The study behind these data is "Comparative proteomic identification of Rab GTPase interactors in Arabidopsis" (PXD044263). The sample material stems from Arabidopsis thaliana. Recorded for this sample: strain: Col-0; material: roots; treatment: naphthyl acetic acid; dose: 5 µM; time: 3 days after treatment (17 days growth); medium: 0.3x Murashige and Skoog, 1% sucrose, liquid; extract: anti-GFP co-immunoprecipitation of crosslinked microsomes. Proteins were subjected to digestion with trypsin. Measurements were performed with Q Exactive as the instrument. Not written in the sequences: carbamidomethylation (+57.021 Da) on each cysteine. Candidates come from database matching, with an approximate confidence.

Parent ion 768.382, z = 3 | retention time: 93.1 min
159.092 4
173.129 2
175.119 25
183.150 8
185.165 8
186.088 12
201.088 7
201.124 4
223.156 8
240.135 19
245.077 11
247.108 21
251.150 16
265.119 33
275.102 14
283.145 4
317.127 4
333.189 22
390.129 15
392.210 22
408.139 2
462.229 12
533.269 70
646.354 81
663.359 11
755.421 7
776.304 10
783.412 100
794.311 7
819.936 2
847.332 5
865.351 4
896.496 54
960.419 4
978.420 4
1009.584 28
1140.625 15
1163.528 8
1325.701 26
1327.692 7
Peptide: EYDEKEAIGQMLLHLAEASR
Probability: 99%
Modified residues: none; Calculated monoisotopic mass: 2302.1263 Da; Matched intensity: 87%; Cleavages seen: 14 of 19; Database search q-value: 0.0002; Precursor neutral mass: 2302.124 Da; Stretches of unproven order: E1-D3, E4-K5, G9-Q10, A18-S19
Explained peaks: y1 175.119, int. GQ 186.088, int. EA 201.088, int. LH-CO 223.156, int. DE 245.077, int. LH 251.150, a2 265.119, b2-H2O 275.102, int. GQM 317.127, y3 333.189, b3-H2O 390.129, y7^2 392.210, b3 408.139, y4 462.229, y5 533.269, y6 646.354, y12^2 663.359, y14^2 755.421, b6-H2O 776.304, y7 783.412, y15^2 819.936, b7 865.351, y8 896.496, y9 1009.584, y10 1140.625, b10 1163.528, y12 1325.701